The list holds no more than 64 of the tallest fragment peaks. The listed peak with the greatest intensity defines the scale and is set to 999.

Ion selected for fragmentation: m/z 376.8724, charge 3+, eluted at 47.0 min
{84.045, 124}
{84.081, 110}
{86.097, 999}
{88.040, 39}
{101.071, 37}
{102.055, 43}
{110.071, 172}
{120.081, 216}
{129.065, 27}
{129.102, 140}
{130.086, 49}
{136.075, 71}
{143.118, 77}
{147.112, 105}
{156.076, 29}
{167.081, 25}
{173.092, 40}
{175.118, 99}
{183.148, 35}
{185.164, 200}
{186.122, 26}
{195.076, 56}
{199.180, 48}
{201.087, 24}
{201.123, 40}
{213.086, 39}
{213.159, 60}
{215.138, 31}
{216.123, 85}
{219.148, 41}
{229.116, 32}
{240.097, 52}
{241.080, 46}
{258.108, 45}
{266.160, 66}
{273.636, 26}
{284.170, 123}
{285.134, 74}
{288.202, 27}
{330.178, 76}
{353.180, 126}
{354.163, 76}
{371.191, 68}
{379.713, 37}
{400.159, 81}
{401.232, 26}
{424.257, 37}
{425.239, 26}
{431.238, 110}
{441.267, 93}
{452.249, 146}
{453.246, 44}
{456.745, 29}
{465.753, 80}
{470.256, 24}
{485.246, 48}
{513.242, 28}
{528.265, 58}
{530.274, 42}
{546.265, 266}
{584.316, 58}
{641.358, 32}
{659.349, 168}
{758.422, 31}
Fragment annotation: {"147.11": "y1 +K", "284.17": "y2 +H", "431.24": "y3 +F", "216.12": "y3²⁺", "546.27": "y4 +D", "273.64": "y4²⁺", "659.35": "y5 +I", "330.18": "y5²⁺", "758.42": "y6 +V", "379.71": "y6²⁺", "258.11": "b2 +QE", "371.19": "b3 +L", "470.26": "b4 +V", "129.10": "y1-H2O", "130.09": "y1-NH3", "266.16": "y2-H2O", "240.10": "b2-H2O", "241.08": "b2-NH3", "353.18": "b3-H2O", "354.16": "b3-NH3", "452.25": "b4-H2O", "101.07": "a1", "185.16": "int. LV-CO", "201.12": "int. ID-CO", "213.16": "int. LV", "229.12": "int. ID", "285.13": "int. FH", "400.16": "int. DFH", "441.27": "int. LVID", "513.24": "int. IDFH", "84.05": "immonium E-H2O", "84.08": "immonium K-NH3", "86.10": "immonium L/I", "88.04": "immonium D", "102.06": "immonium E", "110.07": "immonium H", "120.08": "immonium F"}
Sequences that fit:
- QELVIDFHK [almost certain, 99%]
Modifications: none
Chemical formula: C52H81N13O15
Observed mass: 1127.595 Da

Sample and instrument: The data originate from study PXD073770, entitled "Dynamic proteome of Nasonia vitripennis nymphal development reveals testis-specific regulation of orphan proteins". The material is from Nasonia vitripennis. Protein digestion was performed with trypsin. What were the spectra measured on? Q Exactive HF.